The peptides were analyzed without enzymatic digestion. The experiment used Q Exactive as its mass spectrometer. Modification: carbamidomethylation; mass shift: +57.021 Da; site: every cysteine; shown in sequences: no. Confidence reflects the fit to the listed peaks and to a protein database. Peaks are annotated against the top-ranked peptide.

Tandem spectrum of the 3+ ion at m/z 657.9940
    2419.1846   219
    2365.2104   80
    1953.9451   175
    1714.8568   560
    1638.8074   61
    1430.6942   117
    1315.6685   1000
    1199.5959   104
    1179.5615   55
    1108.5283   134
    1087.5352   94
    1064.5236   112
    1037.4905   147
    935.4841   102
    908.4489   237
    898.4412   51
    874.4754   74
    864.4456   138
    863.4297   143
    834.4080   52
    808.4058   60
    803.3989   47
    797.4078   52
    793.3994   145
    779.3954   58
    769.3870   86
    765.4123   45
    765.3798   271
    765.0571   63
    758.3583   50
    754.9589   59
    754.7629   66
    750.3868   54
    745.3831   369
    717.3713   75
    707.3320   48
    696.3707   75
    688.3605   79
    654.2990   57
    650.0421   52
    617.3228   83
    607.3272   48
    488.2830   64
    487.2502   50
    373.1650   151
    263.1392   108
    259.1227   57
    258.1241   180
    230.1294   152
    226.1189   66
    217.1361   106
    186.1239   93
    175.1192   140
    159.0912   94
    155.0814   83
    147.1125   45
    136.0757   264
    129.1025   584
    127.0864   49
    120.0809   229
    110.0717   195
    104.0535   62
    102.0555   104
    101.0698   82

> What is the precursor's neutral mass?
1970.960 Da = 3 × (m/z − 1.00728).

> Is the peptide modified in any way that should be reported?
Modifications to report: none.

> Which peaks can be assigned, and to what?
imm. E	102.0555
imm. H	110.0717
imm. Y	136.0757
imm. W	159.0912
y1	175.1192
internal GK	186.1239
a2	230.1294
b2	258.1241
y4	488.2830
y5	617.3228
y6	688.3605
y14-NH3^2	707.3320
y7	745.3831
y15^2	765.3798
a8	765.4123
b8	793.3994
b9	864.4456
y8	908.4489
b10	935.4841
y9	1037.4905
b11	1064.5236
y10	1108.5283
y11	1179.5615
y17	1714.8568

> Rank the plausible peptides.
  AWGKVGGHAAEYGAEALER - 99%

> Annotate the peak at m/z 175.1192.
The peak at m/z 175.1192 belongs to y1, i.e. the last residue (R), charge 1+.

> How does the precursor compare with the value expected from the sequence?
The theoretical value, m/z 657.9939, yields a relative error of +0.2 ppm.